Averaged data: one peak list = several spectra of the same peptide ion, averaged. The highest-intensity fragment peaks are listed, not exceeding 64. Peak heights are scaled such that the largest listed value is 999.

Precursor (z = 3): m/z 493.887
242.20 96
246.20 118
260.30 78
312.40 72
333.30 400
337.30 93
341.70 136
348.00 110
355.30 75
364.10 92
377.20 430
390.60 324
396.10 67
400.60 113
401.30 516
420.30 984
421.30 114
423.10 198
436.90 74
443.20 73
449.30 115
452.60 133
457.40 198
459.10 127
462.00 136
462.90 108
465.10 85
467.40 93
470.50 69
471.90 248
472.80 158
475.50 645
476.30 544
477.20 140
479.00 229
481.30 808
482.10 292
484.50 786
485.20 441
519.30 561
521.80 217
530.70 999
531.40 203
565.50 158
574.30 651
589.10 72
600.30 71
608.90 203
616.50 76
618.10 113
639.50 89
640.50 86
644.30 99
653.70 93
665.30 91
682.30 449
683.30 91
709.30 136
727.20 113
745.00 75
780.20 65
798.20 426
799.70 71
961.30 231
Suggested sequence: HNDSDASAYVSSAR 99%
Modifications: none; Intensity explained: 51%; Bond coverage: 7 of 13; Species: Schizosaccharomyces pombe
Annotation:
y(2) 246.20
y(5)²⁺ 260.30
y(3) 333.30
y(6)²⁺ 341.70
b(7)-H2O²⁺ 355.30
b(7)²⁺ 364.10
y(7)²⁺ 377.20
y(4) 420.30
y(4) iso1 421.30
b(9)²⁺ 481.30
y(5) 519.30
b(10)-H2O²⁺ 521.80
b(10)²⁺ 530.70
b(11)²⁺ 574.30
b(12)-H2O²⁺ 608.90
b(12)²⁺ 618.10
b(13)-H2O²⁺ 644.30
b(13)²⁺ 653.70
y(6)-NH3 665.30
y(6) 682.30
y(6) iso1 683.30
b(7) 727.20
b(8)-H2O 780.20
b(8) 798.20
b(9) 961.30

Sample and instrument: Species: Schizosaccharomyces pombe. MS/MS fragmentation: CID. Fragment tolerance: 0.5 m/z.